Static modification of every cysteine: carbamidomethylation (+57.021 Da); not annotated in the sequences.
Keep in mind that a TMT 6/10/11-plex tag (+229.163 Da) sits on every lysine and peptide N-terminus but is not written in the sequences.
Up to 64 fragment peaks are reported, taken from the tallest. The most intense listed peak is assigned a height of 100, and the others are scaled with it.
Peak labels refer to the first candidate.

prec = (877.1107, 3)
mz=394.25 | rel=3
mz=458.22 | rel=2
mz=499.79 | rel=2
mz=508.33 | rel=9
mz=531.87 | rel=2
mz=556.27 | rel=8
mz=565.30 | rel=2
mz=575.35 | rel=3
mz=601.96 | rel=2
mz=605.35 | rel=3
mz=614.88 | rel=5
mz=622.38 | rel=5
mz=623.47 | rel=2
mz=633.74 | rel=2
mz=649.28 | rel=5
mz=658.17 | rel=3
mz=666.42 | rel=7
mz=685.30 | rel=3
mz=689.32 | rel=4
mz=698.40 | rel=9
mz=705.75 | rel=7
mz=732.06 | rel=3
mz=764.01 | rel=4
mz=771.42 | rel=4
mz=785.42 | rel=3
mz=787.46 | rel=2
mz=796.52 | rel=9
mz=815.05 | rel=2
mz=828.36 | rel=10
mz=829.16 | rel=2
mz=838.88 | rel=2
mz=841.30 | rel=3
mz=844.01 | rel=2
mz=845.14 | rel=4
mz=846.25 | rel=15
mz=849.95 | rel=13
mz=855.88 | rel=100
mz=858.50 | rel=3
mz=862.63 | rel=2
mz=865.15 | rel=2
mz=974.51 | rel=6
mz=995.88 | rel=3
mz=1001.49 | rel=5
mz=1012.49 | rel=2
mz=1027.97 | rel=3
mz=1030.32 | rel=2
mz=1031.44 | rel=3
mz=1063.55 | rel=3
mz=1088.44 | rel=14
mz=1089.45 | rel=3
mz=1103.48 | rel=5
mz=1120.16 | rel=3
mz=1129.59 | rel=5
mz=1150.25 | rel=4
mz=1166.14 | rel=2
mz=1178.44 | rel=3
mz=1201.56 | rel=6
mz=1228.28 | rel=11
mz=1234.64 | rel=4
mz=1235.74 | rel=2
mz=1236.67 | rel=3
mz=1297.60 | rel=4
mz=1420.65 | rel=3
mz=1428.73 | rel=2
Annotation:
575.35	y5
689.32	y6
698.40	b8^2
764.01	b9^2
787.46	b3
828.36	b10^2
974.51	y8
1027.97	b13^2
1063.55	b14^2
1103.48	y9
1120.16	b15^2
1228.28	b17^2
1234.64	y10
1235.74	y10 isotope
1420.65	y12
Candidates:
  KAEQM[Oxidation]FGEMEVWNAISER (prob. 99%)
Precursor error: +0.8 ppm
Intensity explained: 19%
Cleavages seen: 10 of 17
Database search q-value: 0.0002
Precursor neutral mass: 2628.310 Da
Residues whose order the peaks leave open: K1-E3, Q4-F6, G7-E8, V11-W12, S16-E17

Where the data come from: organism=Homo sapiens. Sample details: run type: fraction series; strain: Jurkat; material: cells; health: T-cell acute lymphoblastic leukemia cell line; time: 4 hours; tmt channels: vehicle (DMSO) x3, ALV1 1 µM, ALV2 1 µM; fraction: 3. The protease used was trypsin. Instrument: Orbitrap Fusion Lumos (fragmentation by CID). Low-resolution MS/MS; allow 0.5 m/z on fragment masses.